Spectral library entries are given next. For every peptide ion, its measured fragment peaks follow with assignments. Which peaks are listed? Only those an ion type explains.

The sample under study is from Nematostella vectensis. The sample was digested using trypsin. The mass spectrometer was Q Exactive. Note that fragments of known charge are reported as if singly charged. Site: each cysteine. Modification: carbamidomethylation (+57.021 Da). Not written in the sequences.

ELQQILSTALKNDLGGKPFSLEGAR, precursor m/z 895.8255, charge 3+
257.124	11% int. QQ
353.182	20% b3-18
481.237	13% b4-18
499.250	13% b4
612.338	8% b5
876.456	65% y8
1118.596	14% y11
1231.683	19% y12
1460.739	13% y14
1588.838	13% y15
1701.925	11% y16
1772.960	14% y17
1874.011	17% y18
1961.043	58% y19
2074.125	100% y20
2187.210	39% y21
2298.251	15% y22-17
2315.272	28% y22
2426.300	30% y23-17
2443.324	8% y23
Est. probability: 0.99